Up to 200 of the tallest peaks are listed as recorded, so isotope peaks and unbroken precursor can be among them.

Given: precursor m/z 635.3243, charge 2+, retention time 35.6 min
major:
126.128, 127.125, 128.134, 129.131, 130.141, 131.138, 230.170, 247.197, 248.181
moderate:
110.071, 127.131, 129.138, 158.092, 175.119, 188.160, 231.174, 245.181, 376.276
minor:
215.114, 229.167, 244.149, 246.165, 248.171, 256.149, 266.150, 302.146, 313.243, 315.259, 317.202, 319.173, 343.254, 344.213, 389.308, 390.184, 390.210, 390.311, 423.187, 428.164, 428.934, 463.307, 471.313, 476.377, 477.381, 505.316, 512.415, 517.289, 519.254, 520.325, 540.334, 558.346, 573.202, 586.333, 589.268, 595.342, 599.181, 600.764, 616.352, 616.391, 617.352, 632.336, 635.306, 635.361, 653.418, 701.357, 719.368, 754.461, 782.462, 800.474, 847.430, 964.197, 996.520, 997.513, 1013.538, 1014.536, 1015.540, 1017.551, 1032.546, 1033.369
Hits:
#1 (tmt)-LQS(ph)LEASGR [99%]
Modified residues: a TMT 6/10/11-plex tag on the N-terminus and phosphorylation on S3; Formula: C47[13C]4H90N14[15N]O20P; Theoretical neutral mass: 1268.6329 Da; Explained intensity: 76%; Backbone bonds with an ion: 7 of 8; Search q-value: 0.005; Protein match: Target of Myb1 membrane trafficking protein (TOM1, O60784); Taxon: Homo sapiens; Termini: one end was not made by the enzyme
Peak labels: reporter (126.128) | reporter (127.125) | reporter (127.131) | reporter (128.134) | reporter (129.131) | reporter (129.138) | reporter (130.141) | reporter (131.138) | y1-NH3+ (158.092) | y1+ (175.119) | y2-NH3+ (215.114) | tag ion (230.170) | tag ion 13C (231.174) | y3-NH3+ (302.146) | a1+ (315.259) | y3+ (319.173) | b1+ (343.254) | y4+ (390.210) | b2+ (471.313) | y5+ (519.254) | b3-H3PO4+ (540.334) | p-H3PO4++ (586.333) | y6+ (632.336) | b4-H3PO4+ (653.418) | y7-H3PO4+ (701.357) | b5-H3PO4+ (782.462)

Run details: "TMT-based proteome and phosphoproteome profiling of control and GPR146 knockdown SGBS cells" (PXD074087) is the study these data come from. This sample is of Homo sapiens origin. Conditions of this sample: strain: SGBS; material: preadipocyte cells; extract: TiO2-enriched phosphopeptides; multiplexed conditions: control and GPR146 knockdown, 3 replicates each. The peptides come from proteins digested with trypsin. MS/MS on Orbitrap Fusion Lumos, fragmentation by HCD.